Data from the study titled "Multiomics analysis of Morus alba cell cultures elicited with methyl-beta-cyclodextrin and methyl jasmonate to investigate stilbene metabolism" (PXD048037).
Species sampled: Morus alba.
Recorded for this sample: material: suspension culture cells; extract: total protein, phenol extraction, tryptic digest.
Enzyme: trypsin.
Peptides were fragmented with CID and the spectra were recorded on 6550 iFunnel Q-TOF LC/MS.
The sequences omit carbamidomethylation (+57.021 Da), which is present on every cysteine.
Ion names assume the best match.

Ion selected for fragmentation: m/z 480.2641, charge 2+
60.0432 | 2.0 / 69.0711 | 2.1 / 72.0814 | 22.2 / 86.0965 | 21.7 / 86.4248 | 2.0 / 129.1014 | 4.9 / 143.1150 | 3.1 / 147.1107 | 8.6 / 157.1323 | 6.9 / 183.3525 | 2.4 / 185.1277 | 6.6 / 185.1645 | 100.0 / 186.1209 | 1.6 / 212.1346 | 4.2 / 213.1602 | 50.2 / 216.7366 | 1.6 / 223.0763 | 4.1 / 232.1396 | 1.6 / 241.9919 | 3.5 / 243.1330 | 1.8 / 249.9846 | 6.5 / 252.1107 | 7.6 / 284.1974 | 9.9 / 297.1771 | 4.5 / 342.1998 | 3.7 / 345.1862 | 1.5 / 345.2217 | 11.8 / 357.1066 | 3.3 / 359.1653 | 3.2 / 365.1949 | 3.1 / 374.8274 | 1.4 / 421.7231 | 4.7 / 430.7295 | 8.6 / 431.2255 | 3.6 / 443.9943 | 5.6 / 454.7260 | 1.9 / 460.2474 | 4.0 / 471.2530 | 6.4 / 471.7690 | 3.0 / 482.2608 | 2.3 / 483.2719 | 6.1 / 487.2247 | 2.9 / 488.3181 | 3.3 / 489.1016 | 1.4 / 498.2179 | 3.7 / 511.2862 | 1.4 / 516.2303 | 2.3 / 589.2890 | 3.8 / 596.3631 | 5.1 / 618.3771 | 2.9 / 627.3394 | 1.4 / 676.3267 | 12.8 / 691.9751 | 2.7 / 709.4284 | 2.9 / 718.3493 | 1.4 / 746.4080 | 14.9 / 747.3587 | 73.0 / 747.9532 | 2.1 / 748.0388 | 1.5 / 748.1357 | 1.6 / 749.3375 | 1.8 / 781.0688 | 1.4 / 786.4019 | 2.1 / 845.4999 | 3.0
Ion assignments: 232.1396 (y2); 345.2217 (y3); 460.2474 (y4); 589.2890 (y5); 676.3267 (y6); 747.3587 (y7); 430.7295 (y8 2+); 213.1602 (b2); 284.1974 (b3); 421.7231 (y8-H2O 2+); 482.2608 (b5-H2O); 185.1645 (a2); 471.2530 (prec-H2O 2+); 157.1323 (internal IA-CO); 185.1277 (internal IA); 60.0432 (immonium S); 72.0814 (immonium V); 86.0965 (immonium L/I)
Best hit: VIASEDIGR
Confidence: high, 99%
Calculated mass: 958.5084 Da
Precursor mass error: +5.5 ppm
Share of listed intensity explained: 69%
Bond coverage: 7 of 8
Order taken from the database: G8-R9